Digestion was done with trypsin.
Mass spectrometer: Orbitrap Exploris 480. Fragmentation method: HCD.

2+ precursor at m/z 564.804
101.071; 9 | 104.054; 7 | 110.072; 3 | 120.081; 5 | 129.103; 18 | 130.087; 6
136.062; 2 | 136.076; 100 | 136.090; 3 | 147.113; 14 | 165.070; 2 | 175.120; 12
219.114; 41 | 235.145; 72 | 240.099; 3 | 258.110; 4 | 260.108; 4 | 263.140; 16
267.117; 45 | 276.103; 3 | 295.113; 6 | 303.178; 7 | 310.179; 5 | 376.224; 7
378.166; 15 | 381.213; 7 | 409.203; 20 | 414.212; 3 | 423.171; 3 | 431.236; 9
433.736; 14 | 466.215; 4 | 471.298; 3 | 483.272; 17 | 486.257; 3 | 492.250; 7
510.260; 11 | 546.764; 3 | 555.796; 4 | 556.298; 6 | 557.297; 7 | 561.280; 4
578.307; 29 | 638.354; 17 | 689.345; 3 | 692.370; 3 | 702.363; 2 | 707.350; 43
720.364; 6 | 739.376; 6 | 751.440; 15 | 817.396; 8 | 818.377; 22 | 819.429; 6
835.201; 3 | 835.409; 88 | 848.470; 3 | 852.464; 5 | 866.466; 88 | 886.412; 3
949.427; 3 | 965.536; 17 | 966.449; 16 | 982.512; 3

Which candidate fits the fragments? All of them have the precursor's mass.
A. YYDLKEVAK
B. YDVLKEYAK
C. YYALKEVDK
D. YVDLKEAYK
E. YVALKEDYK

(D)

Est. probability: 0.99
Peak identities:
129.103: y1-H2O
130.087: y1-NH3
136.076: immonium Y
147.113: y1
235.145: a2
263.140: b2
310.179: y2
376.224: y6^2
378.166: b3
381.213: y3
433.736: y7^2
483.272: y8^2
486.257: internal-DLKE
492.250: y4-H2O
510.260: y4
555.796: p-H2O^2
556.298: p-NH3^2
638.354: y5
751.440: y6
819.429: b7
866.466: y7
965.536: y8